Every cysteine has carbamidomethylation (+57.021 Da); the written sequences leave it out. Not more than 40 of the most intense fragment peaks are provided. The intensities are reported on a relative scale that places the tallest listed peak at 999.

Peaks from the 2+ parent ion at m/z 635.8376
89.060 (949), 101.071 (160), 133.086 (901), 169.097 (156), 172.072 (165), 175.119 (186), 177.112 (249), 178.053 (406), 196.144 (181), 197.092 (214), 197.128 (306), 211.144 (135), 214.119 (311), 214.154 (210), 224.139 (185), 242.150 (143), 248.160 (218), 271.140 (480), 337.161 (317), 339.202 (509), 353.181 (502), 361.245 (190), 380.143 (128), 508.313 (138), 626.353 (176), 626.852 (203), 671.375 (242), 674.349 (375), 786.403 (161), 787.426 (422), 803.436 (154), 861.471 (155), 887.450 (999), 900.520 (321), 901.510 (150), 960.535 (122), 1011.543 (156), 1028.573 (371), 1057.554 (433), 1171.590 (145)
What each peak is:
197.09 → b2-NH3
214.12 → b2
248.16 → y2
271.14 → b3
361.25 → y3
380.14 → int(TDY)
508.31 → y4
671.38 → y5
786.40 → y6
887.45 → y7
1057.55 → y9
1171.59 → y10
Sequences that fit:
- VNGITDYFLTK [0.99]
Theoretical neutral mass: 1269.6605 Da | Matched intensity: 31% | Cleavages seen: 9 of 10 | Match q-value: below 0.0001 | Organism: Amycolatopsis mediterranei | Precursor neutral mass: 1269.661 Da
Likely interfering peptide: QLQLIEQLER, 2+, precursor 635.36. Ions: y1 175.12, b2 242.15, y5 674.35, y6 787.43, y7 900.52, y8 1028.57

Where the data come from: Sample organism: Amycolatopsis mediterranei S699. Experimental condition: material: cells. Digestion was done with trypsin. For these measurements the instrument was Q Exactive.